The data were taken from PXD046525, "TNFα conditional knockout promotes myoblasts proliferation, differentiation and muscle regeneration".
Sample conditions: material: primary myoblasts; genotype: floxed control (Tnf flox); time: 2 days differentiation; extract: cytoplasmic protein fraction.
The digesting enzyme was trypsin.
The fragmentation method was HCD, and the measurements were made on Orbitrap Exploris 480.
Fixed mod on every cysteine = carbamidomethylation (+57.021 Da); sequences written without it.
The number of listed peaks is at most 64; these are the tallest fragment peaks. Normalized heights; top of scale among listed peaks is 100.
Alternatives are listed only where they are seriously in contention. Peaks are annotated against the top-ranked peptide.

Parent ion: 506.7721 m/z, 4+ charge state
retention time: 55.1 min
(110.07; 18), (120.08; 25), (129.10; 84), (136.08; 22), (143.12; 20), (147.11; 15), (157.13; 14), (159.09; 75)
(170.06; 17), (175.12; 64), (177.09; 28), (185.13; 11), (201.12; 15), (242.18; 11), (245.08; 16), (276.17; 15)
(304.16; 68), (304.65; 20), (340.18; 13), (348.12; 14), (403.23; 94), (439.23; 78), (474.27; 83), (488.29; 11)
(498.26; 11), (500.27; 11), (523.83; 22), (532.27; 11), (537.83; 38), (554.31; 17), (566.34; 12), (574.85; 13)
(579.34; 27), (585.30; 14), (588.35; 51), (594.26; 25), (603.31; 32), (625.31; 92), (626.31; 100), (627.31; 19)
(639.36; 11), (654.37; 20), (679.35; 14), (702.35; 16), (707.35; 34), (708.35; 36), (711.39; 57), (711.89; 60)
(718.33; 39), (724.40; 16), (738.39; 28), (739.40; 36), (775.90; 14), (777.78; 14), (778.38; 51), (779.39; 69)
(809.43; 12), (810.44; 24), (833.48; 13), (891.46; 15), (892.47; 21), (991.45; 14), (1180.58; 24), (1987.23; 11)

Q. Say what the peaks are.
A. 120.08 -> imm F; 136.08 -> imm Y; 175.12 -> y1; 242.18 -> b2; 304.16 -> y2; 348.12 -> int(TMD); 403.23 -> y3; 474.27 -> y4; 488.29 -> b8^2+; 537.83 -> b9^2+; 579.34 -> b10-18^2+; 585.30 -> y5-18; 588.35 -> b10^2+; 603.31 -> y5; 711.39 -> b12^2+; 711.89 -> b12^2+ isotope; 718.33 -> y6; 775.90 -> b13^2+

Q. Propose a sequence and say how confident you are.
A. {"KLFGYRPLVTMDEAVER": "confident"}
Probably co-isolated: NLHGDGIALWYTR, 3+, precursor 505.93. Ions: 276.17 -> y2; 439.23 -> y3; 594.26 -> b6; 625.31 -> y4; 778.38 -> b8; 809.43 -> y6